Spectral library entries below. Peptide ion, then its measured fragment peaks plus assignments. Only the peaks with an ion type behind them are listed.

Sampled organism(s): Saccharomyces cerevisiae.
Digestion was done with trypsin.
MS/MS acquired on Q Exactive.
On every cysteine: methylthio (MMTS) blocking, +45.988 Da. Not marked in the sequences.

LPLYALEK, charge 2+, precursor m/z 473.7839
70.066/100 [Imm-P]
84.045/2 [Imm-E-18]
84.081/20 [Imm-K-17]
86.097/94 [Imm-L/I]
102.055/5 [Imm-E]
129.102/16 [y1-18]
130.086/7 [y1-17]
136.076/11 [Imm-Y]
147.112/14 [y1]
183.149/43 [a2]
185.128/2 [internal-AL]
211.144/26 [b2]
215.138/2 [internal-LE-28]
235.107/2 [internal-YA]
243.132/4 [internal-LE]
258.144/4 [y2-18]
276.154/6 [y2]
348.192/9 [internal-LYA]
374.207/5 [internal-PLY]
389.237/9 [y3]
417.241/39 [y7^2+]
445.242/11 [internal-PLYA]
460.275/13 [y4]
477.234/5 [internal-YALE]
558.324/5 [b5]
623.337/42 [y5]
687.374/3 [internal-PLYALE]
736.422/31 [y6]
833.471/19 [y7]
Confidence in the match: very high, 99%